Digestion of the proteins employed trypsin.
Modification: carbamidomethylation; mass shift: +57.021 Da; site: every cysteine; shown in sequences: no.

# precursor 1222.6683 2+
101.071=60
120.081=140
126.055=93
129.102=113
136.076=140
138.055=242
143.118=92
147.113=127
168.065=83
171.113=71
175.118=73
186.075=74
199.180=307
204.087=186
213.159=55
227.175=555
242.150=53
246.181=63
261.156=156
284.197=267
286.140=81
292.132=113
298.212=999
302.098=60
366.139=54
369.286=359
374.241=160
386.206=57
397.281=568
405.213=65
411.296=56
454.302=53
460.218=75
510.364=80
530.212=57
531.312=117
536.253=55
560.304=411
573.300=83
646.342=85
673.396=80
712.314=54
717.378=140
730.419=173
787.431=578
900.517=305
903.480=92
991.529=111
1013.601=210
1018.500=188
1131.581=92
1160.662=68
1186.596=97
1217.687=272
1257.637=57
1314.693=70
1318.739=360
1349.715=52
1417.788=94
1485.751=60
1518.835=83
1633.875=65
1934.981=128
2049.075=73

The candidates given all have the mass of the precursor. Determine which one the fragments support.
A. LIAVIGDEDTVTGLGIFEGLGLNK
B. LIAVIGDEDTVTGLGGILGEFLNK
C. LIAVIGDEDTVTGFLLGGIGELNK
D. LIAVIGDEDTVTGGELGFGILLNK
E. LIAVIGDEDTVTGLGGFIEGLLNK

(C)
Number of matched b and y ions: 15 for A, 14 for B, 19 for C, 14 for D and 15 for E.

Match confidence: 99%
Identified fragments: [(298.212, "b3"), (787.431, "y8"), (397.281, "b4"), (227.175, "b2"), (560.304, "y5"), (1318.739, "y13"), (369.286, "a4"), (199.180, "a2"), (900.517, "y9"), (1217.687, "y12"), (284.197, "internal IAV"), (1013.601, "y10"), (374.241, "y3"), (261.156, "y2"), (120.081, "Imm-F"), (1934.981, "y19"), (147.113, "y1"), (129.102, "y1-H2O"), (1417.788, "y14"), (143.118, "internal AV-CO"), (1518.835, "y15"), (286.140, "internal IGD"), (673.396, "y6"), (510.364, "b5"), (171.113, "internal AV"), (1160.662, "y11"), (1633.875, "y16"), (405.213, "internal VTGF"), (302.098, "internal GDE"), (213.159, "internal VI")]